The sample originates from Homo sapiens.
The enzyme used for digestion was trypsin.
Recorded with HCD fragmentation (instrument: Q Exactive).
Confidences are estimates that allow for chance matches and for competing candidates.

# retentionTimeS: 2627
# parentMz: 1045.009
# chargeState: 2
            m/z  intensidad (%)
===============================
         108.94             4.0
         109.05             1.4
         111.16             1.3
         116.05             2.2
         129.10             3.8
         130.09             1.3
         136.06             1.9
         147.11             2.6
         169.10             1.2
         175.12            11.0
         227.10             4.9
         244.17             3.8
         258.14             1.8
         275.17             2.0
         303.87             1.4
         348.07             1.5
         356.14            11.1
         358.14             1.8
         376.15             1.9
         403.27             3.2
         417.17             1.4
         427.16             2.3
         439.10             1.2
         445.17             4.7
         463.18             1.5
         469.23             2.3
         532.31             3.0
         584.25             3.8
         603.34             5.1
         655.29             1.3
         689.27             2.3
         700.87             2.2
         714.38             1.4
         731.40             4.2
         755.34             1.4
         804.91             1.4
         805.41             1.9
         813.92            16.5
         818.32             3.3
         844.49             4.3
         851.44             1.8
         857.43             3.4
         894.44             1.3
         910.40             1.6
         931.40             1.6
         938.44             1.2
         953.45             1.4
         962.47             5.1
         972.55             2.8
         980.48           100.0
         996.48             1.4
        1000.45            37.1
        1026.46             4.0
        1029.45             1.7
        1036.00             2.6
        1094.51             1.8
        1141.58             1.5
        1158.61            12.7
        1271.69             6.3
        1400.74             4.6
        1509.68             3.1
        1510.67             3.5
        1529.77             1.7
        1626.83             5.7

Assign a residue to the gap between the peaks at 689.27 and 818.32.
The gap equals 129.05 and corresponds to glutamate (E), which has a residue mass of 129.04.

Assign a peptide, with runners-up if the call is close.
#1 [Gln->pyro-Glu]-QYTSPEEIDAQLQAEKQK | near certain

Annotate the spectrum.
y1 147.11, y2 275.17, y3 403.27, y4 532.31, y5 603.34, y6 731.40, y7 844.49, y8 972.55, y10 1158.61, y11 1271.69, y12 1400.74, y12(2+) 700.87, y13 1529.77, y14 1626.83, y14(2+) 813.92, y15(2+) 857.43, b3 376.15, b4 463.18, b6 689.27, b7 818.32, b8 931.40, y1-18 129.10, y1-17 130.09, y2-17 258.14, y6-17 714.38, y10-17 1141.58, y14-18(2+) 804.91, y14-17(2+) 805.41, y17-18(2+) 980.48, b3-18 358.14, b4-18 445.17, parent-18(2+) 1036.00, internal PE 227.10, internal PEE 356.14, internal PEEI 469.23, internal PEEID 584.25, internal PEEIDA 655.29

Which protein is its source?
28 kDa heat- and acid-stable phosphoprotein (PDAP1, Q13442), residues 16 to 33.

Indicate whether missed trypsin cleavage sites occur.
1, located after K16.